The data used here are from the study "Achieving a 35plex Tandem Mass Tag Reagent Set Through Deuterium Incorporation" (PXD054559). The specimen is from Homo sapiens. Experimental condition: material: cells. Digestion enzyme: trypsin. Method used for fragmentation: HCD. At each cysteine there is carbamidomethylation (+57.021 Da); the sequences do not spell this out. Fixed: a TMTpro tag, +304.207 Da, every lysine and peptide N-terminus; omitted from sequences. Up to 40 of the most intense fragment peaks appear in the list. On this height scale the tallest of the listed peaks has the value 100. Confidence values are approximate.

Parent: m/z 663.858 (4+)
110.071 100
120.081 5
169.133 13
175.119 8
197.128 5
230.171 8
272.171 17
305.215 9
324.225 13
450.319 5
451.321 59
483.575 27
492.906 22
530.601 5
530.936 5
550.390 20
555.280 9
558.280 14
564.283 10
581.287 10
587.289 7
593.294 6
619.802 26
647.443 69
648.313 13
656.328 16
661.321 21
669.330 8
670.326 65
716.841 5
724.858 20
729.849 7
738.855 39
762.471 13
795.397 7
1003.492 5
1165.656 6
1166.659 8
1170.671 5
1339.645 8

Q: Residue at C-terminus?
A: Lysine [K].

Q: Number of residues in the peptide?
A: Peptide length = 18 residues.

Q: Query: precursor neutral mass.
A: 2651.403 Da. Working: subtract the proton mass 1.00728 from the m/z, then multiply by 4.

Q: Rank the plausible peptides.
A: GDREAFEETHLTSLDPVK
Confidence: 99%
Other contenders: -

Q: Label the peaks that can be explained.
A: 451.32 y1 +K | 550.39 y2 +V | 647.44 y3 +P | 324.23 y3++ | 762.47 y4 +D | 555.28 b7++ | 619.80 b8++ +E | 1339.65 b9 +T | 670.33 b9++ | 738.86 b10++ +H | 492.91 b10+++ | 795.40 b11++ +L | 530.60 b11+++ | 564.28 b12+++ +T | 593.29 b13+++ +S | 1003.49 b15++ +LD | 669.33 b15+++ | 661.32 b9-H2O++ | 729.85 b10-H2O++ | 169.13 int(PV-CO) | 197.13 int(PV) | 110.07 imm. H | 120.08 imm. F | 305.22 tag ion | 530.94 b11+++ isotope

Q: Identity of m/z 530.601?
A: m/z 530.601 = b11+++; the first 11 residues (GDREAFEETHL), charge 3+.